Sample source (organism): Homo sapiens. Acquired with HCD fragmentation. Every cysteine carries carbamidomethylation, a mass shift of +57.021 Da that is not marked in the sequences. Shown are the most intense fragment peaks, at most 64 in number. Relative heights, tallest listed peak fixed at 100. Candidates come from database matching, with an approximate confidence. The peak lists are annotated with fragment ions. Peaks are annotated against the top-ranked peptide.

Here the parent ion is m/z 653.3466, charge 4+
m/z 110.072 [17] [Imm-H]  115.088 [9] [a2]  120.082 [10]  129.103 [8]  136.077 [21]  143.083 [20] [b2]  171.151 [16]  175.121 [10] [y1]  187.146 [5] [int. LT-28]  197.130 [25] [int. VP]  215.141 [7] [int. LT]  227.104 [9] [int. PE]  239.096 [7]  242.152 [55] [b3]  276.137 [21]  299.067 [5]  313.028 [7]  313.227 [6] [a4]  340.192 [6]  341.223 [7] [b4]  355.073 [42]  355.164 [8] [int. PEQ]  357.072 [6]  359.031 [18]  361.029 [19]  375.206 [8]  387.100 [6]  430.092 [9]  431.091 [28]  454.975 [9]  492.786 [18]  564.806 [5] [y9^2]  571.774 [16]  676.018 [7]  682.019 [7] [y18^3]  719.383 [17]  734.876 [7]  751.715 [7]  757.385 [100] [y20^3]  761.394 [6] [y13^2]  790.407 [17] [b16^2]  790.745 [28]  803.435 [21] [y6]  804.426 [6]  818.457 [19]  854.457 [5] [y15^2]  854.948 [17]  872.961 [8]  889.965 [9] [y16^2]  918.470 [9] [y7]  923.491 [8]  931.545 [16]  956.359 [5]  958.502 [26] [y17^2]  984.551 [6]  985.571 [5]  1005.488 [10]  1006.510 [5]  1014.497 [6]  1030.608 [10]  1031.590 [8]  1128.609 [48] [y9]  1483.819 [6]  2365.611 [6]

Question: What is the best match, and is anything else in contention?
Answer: AAVVPEQHASVAGQHPLDWLLTDR [99%]

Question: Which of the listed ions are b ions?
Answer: b2, b3, b4 and b16.

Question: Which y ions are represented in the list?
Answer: y1, y6, y7, y9, y13, y15, y16, y17, y18 and y20.

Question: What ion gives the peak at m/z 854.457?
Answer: m/z 854.457: y15^2, the last 15 residues (SVAGQHPLDWLLTDR), charge 2+.

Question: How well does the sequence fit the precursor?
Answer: Computed m/z 653.3410, giving +8.5 ppm error.